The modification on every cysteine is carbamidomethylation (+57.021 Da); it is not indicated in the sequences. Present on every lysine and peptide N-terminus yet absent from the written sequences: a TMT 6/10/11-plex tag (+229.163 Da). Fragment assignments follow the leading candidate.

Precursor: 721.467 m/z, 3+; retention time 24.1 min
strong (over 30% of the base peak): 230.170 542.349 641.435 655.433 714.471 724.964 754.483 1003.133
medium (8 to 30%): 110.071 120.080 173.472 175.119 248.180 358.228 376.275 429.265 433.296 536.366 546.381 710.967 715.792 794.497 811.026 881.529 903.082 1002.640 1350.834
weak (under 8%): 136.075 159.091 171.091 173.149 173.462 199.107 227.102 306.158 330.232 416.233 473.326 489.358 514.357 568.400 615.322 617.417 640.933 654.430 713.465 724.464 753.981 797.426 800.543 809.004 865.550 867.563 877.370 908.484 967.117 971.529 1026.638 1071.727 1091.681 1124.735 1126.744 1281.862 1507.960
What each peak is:
y1 +K: 376.275
y2 +G: 433.296
y3 +I: 546.381
y4 +A: 617.417
y5 +P: 714.471
y6 +K: 1071.727
y6^2: 536.366
y8 +PL: 1281.862
y8^2: 641.435
y10 +PE: 1507.960
y10^2: 754.483
y11^2 +I: 811.026
y12^2 +I: 867.563
y13^2 +A: 903.082
b1 +Q: 358.228
b2 +A: 429.265
b3 +I: 542.349
b4 +I: 655.433
b6 +PE: 881.529
b9^2 +PLK: 724.964
b11^2 +PA: 809.004
b12^2 +I: 865.550
a1: 330.232
a3: 514.357
precursor-NH3^3: 715.792
int(PE-CO): 199.107
int(PE): 227.102
int(PLK): 568.400
int(PEPLK): 794.497
intact tag: 230.170
Call: QAIIPEPLKPAIGK
Confidence: firm, 99%
Molecular formula: C93[13C]12H179N20[15N]3O24
Calculated monoisotopic mass: 2161.3807 Da
Explained intensity: 75%
Backbone bonds with an ion: 11 of 13
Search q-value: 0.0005
Protein: BRO1 domain-containing protein (CTHT_0020270, G0S3A2)
Observed mass: 2161.379 Da

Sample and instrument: Source organism: Thermochaetoides thermophila. Experimental condition: strain: CGMCC 3.17990; material: mycelium; medium: CCM medium; time: 3 days growth; temperature: 30, 50 and 55 °C mixed in one TMT set; fraction: 5. The protein sample was treated with trypsin for digestion. Instrument and fragmentation method: Q Exactive Plus, HCD.